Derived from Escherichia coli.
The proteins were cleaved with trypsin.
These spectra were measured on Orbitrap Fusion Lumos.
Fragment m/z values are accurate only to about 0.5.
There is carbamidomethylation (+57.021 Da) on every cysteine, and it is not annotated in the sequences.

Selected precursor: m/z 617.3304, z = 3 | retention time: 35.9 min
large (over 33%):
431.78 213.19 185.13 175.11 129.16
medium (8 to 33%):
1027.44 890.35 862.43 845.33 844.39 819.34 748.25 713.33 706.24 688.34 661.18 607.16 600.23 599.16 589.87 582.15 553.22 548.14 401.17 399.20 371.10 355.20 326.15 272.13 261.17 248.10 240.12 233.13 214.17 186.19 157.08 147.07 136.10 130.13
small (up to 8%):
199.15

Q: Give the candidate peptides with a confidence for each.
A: VIIVPDGEHAGKRDDTK
Certainty: very strong, 99%

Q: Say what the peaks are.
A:
129.16	y1-18
147.07	y1
185.13	a2
213.19	b2 or b4^2
248.10	y2
326.15	b3
607.16	y11^2
713.33	y13^2
819.34	y7
890.35	y8
1027.44	y9

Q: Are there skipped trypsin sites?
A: After K12 and R13; 2 in total.

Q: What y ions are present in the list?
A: y1, y2, y7, y8, y9, y11 and y13.

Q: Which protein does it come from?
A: Uncharacterized transcriptional regulator YjhU (yjhU, P39356), residues 84 to 100.